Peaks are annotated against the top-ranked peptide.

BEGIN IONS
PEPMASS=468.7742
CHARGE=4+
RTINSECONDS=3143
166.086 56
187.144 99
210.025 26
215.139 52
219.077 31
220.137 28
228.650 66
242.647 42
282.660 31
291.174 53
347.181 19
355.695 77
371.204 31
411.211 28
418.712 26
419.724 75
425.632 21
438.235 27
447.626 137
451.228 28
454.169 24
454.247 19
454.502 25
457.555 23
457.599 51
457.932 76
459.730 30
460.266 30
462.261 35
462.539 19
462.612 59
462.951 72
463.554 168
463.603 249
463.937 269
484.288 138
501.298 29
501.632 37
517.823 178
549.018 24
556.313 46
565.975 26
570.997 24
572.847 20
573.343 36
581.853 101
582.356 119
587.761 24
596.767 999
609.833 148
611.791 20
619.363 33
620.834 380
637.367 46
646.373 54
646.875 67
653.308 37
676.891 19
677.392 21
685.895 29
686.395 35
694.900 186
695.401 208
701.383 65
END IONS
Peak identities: y1+ 166.086, y9++ 517.823, y10++ 581.853, y11++ 646.373, y12++ 694.900, y12+++ 463.603, y13+++ 501.298, b4+ 371.204, b5+ 484.288, b5++ 242.647, b6++ 291.174, b7++ 355.695, b8++ 419.724, y10-NH3++ 573.343, y11-H2O++ 637.367, y12-H2O++ 685.895, b6-NH3++ 282.660, b7-NH3++ 347.181, b8-NH3++ 411.211, y12+++ isotope 463.937, y13+++ isotope 501.632, y10++ isotope 582.356, y11++ isotope 646.875, y12-H2O++ isotope 686.395, y12++ isotope 695.401
First choice: GKGQLPEQPVVVKAKFF
Confidence: 0.90
Modified residues: none | Elemental formula: C89H142N22O22 | Mass error: +0.4 ppm | Intensity explained: 42% | Bonds covered: 6 of 16 | Protein match: Large ribosomal subunit protein uL15/eL18 domain-containing protein (CHLRE_02g115200v5, A8I2T0) | Residues: 112-128 | Residues whose order the peaks leave open: G1-Q4, P9-F16

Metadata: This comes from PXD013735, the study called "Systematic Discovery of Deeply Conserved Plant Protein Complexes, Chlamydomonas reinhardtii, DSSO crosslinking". The sample derives from Chlamydomonas reinhardtii. Native lysate fractionated on BioSep SEC-s-4000; fractions crosslinked with 0.5 mM DSSO for 1 h, ultrafiltered, reduced/alkylated, digested with trypsin or chymotrypsin, C18 desalted; Orbitrap Fusion Lumos, 135 min data-dependent MS2 (CID) and MS3 (HCD) crosslink method. Sample conditions: run type: fraction series; strain: UTEX 90; material: whole-cell native extract; treatment: DSSO crosslinking (0.5 mM, 1 hour); extract: size exclusion chromatography fraction of native extract; fraction: SEC fraction 14. Enzymatic digestion was performed using chymotrypsin. Instrument: Orbitrap Fusion Lumos; fragmentation: CID.